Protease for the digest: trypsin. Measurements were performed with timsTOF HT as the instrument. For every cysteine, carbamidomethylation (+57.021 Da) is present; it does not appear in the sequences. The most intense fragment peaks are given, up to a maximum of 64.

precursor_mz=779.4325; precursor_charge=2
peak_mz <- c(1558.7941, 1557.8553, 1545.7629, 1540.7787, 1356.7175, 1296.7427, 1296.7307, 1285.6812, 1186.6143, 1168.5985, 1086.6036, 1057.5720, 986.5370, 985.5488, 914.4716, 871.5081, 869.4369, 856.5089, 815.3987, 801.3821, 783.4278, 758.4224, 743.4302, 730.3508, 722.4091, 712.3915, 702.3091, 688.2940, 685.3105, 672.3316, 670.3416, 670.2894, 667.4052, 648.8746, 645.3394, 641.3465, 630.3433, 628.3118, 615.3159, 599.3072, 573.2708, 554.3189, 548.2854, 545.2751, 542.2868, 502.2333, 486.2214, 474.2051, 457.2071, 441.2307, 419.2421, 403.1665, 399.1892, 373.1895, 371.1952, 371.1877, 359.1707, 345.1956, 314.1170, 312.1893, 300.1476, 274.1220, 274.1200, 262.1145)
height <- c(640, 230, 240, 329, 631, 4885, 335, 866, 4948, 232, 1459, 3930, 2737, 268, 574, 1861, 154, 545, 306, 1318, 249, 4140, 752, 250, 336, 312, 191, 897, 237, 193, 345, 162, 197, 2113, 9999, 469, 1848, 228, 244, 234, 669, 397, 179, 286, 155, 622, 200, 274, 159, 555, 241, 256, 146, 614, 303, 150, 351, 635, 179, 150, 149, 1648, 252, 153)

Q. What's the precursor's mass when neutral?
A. Multiplying (m/z − 1.00728) by 2 gives a neutral mass of 1556.850 Da.

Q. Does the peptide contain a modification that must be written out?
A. No reportable modification.

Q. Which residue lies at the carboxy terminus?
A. It is lysine (K).

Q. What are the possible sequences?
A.
  NFPITELIPVASEK, 0.99

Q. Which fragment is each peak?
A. [(1296.7427, "y12+"), (648.8746, "y12++"), (630.3433, "y6+"), (1086.6036, "y10+"), (743.4302, "y7+"), (441.2307, "internal PITE"), (856.5089, "y8+"), (554.3189, "internal PITEL"), (359.1707, "b3+"), (722.4091, "y13++"), (985.5488, "y9+"), (685.3105, "b6-NH3+"), (1557.8553, "precursor+"), (667.4052, "internal PITELI"), (262.1145, "b2+"), (312.1893, "internal PIT")]

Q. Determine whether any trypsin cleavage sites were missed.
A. There are none.